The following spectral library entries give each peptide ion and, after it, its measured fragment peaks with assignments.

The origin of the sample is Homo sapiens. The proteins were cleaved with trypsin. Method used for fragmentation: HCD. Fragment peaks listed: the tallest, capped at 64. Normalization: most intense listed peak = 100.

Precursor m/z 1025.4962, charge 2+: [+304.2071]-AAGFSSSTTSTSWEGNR
1919.833:10,
1893.847:64,
1892.854:41,
1889.838:100,
1888.839:76,
1887.846:17,
1877.864:11,
1875.853:14 b16,
1870.839:15,
1851.858:7,
1847.829:10,
1845.804:13,
1844.842:9,
1820.819:10,
1745.773:11,
1675.718:30,
1674.737:41 y16,
1603.701:26 y15,
1546.671:17 y14,
1399.613:41 y13,
1312.573:22 y12,
1225.546:20 y11,
1201.605:9 b10,
1138.516:8 y10,
1126.189:7,
1114.566:10 b9,
1037.460:12 y9,
1016.488:16 parent-H2O++,
1013.523:13 b8,
1011.012:7,
1003.476:15,
995.507:8 b8-H2O,
936.418:15 y8,
912.476:8 b7,
849.392:10 y7,
825.450:8 b6,
748.339:25 y6,
738.415:17 b5,
661.305:15 y5,
651.378:29 b4,
644.280:8 y5-NH3,
623.384:24 a4,
504.311:34 b3,
489.259:8,
479.486:8,
475.224:8 y4,
447.291:34 b2,
440.187:7,
376.252:86 b1,
348.312:6,
348.259:31 a1,
346.183:76 y3,
329.158:8 y3-NH3,
311.147:10,
305.216:19 cleaved tag,
230.171:26,
227.752:38,
204.087:10,
186.886:7,
175.119:40 y1,
168.066:8,
159.092:9 imm. W,
144.065:7,
138.055:42
Probability correct: 0.99

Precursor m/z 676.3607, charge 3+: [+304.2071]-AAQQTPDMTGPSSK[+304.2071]
1307.681:17,
1198.653:26,
1196.653:17,
1193.622:32,
1192.688:14,
1191.643:16,
1134.520:20,
1121.563:16,
997.469:29,
924.697:15,
880.505:25 y6,
860.408:35,
805.456:29,
804.458:26 b5,
780.462:33,
779.454:28 y5,
745.378:40,
722.436:61 y4,
709.390:23,
703.409:53 b4,
655.661:29,
625.383:37 y3,
575.348:44 b3,
567.765:19,
564.331:86,
558.220:16,
538.352:39 y2,
520.303:17,
499.764:14,
499.235:28,
497.230:20,
451.320:67 y1,
450.317:15,
447.289:55 b2,
444.137:15,
406.269:15,
402.732:23,
393.142:21,
376.252:44 b1,
352.208:15,
305.216:38 cleaved tag,
236.709:14,
230.171:13,
227.755:80,
222.101:14,
213.087:52,
203.237:13,
202.725:12,
199.670:13,
185.092:19,
175.119:77,
166.937:15,
159.091:23,
143.095:13,
112.087:20,
110.071:100
Probability correct: 0.99

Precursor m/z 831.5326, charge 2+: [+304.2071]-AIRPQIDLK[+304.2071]
1535.936:3,
1530.915:5,
1529.917:5,
1528.920:3,
1506.937:65,
1504.930:57,
1501.920:100,
1501.731:4,
1500.923:79,
1499.931:27,
1489.914:10,
1487.906:9,
1483.897:16,
1482.909:5,
1442.704:4,
1440.703:4,
1437.694:9,
1436.694:6,
1432.892:11,
1429.884:8,
1357.849:5,
1229.754:15,
1211.744:6 b8,
1180.538:3,
1098.659:83 b7,
1081.633:9 b7-NH3,
1026.674:7,
1017.626:11 y6,
1002.577:18,
1000.666:4,
966.610:3 b6-NH3,
955.636:5,
905.526:4,
853.523:4 b5-NH3,
823.020:18 parent-NH3++,
799.921:10,
799.421:8,
679.433:4 y3,
661.382:10,
645.437:17 b3,
633.391:3,
628.411:10 b3-NH3,
617.444:3 a3,
603.416:8,
580.362:4,
564.405:17 y2,
549.833:7 b7++,
548.300:17,
531.383:3,
489.337:5 b2,
451.321:12 y1,
433.273:3,
418.301:6,
388.289:4,
376.252:8 b1,
357.225:4,
305.215:13 cleaved tag,
233.181:6,
230.171:13,
175.119:6,
166.883:4,
166.772:3,
122.075:4,
110.071:3
Probability correct: 0.99

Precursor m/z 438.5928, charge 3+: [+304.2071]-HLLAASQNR
911.343:1,
872.494:4 y8,
759.410:24 y7,
742.384:2 y7-NH3,
699.388:1,
646.396:2,
646.326:61 y6,
629.302:3 y6-NH3,
628.317:3 y6-H2O,
575.288:22 y5,
558.260:2 y5-NH3,
557.276:1 y5-H2O,
555.359:20 b2,
541.237:1,
527.364:3 a2,
513.310:1 b7++,
504.251:14 y4,
487.226:4 y4-NH3,
486.242:2 y4-H2O,
470.198:2,
442.275:100 b1,
441.271:2,
417.220:3 y3,
414.280:22 a1,
413.279:1,
400.195:3 y3-NH3,
383.167:2,
382.183:1,
370.244:3 b4++,
366.143:2,
334.726:4 b3++,
320.729:3,
305.215:5 cleaved tag,
289.161:2 y2,
278.183:13 b2++,
272.135:5 y2-NH3,
269.125:2,
264.185:5,
255.108:1,
253.143:1,
247.140:2,
230.113:1 internal AAS,
227.752:3,
227.175:1 internal LL,
223.156:1,
221.641:35 b1++,
221.140:2,
216.098:5 internal SQ,
207.643:28,
199.181:4 internal LL-CO,
198.088:1 internal SQ-H2O,
185.128:2 internal LA,
175.119:9 y1,
158.093:4 y1-NH3,
157.133:2 internal LA-CO,
151.921:1,
143.081:2 internal AA,
115.087:3 internal AA-CO,
112.087:3 imm. R-NH3,
110.071:9 imm. H
Probability correct: 0.99

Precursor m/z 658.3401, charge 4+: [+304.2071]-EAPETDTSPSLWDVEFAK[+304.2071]
1142.604:6,
1135.540:14 b8,
1117.530:13 b8-H2O,
1048.498:6,
1030.514:12,
1029.519:11,
1012.564:8 y6,
947.462:17 b6,
935.498:12,
897.535:7 y5,
882.451:13,
832.436:11 b5,
811.417:5,
798.467:21 y4,
780.457:5 y4-H2O,
731.388:48 b4,
719.414:6,
710.369:6,
703.394:7 a4,
675.837:10,
669.424:40 y3,
653.415:5,
642.307:10,
599.281:20 internal PSLWD,
582.361:13,
563.300:7,
559.269:17,
552.367:7,
550.263:7,
522.356:61 y2,
515.754:5,
507.309:10,
505.294:82 b2,
477.299:6 a2,
451.320:89 y1,
434.257:27 b1,
418.298:5,
415.197:5 internal LWD,
388.289:5,
310.138:5,
309.155:6,
305.215:10 cleaved tag,
302.113:11 internal WD,
301.677:6,
300.118:9,
298.175:12 internal PSL,
285.086:7,
280.165:13 internal PSL-H2O,
254.113:5,
249.123:5,
230.170:8,
227.102:12 internal PE,
217.081:8 internal TD,
201.123:5 internal SL,
191.117:8,
187.107:6,
185.092:12 internal SP,
171.076:11,
167.081:13 internal SP-H2O,
159.091:25 imm. W,
157.097:7 internal SP-CO,
136.075:5,
120.080:100 imm. F,
110.071:59
Probability correct: 0.99